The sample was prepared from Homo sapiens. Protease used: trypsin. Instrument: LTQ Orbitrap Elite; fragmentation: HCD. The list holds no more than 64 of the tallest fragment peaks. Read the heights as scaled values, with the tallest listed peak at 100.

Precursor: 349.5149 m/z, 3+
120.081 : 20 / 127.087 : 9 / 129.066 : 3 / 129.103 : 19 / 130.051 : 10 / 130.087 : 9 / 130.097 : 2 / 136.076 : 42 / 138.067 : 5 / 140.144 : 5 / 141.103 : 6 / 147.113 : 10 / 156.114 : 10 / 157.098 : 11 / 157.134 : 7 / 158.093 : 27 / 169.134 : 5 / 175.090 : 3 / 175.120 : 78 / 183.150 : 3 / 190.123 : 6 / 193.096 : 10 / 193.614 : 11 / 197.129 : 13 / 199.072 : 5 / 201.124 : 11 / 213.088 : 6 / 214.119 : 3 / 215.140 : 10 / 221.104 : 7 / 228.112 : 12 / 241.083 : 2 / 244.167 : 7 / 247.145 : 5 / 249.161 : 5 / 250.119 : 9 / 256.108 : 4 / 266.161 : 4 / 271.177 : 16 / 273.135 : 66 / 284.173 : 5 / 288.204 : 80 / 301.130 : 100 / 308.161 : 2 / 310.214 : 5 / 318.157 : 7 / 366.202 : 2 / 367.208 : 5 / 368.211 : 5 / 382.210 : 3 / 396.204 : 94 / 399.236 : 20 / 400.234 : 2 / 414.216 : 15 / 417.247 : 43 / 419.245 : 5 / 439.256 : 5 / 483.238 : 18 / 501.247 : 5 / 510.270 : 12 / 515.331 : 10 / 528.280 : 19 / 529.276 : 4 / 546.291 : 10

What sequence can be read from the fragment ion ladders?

The precursor appears at m/z 349.5149 with charge 3+; its neutral mass is 1045.523 Da.

Reading the y ions from the C-terminus, with water plus a proton (19.018) as the start:
y1 175.120: +156.102 = R
y2 288.204: +113.084 = L/I
y3 417.247: +129.043 = E
y4 546.291: +129.044 = E
Spacing between the final y ion and MH+: 500.24 = a gap, left open

From a start of one proton (1.007), the b ions read from the N-terminal end:
b2 301.130: +300.123 = a gap, perhaps H + Y, or N + W
b3 414.216: +113.086 = L/I
b4 501.247: +87.031 = S

These singly charged ions give only part of the sequence: [300.123]LSEELR. L = Leu or Ile.

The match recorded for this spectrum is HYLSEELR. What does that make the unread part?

The gap of 300.123 is HY, calculated 300.122.
Total: 1045.519 Da calculated, 1045.523 Da from the precursor.

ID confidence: almost certain, 99%
Peak labels: 301.130 = b2, 396.204 = b3-H2O, 288.204 = y2, 175.120 = y1, 273.135 = a2, 417.247 = y3, 136.076 = imm(Y), 158.093 = y1-NH3, 399.236 = y3-H2O, 528.280 = y4-H2O, 483.238 = b4-H2O, 271.177 = y2-NH3, 414.216 = b3, 201.124 = internal LS, 546.291 = y4, 501.247 = b4, 308.161 = y5-H2O²⁺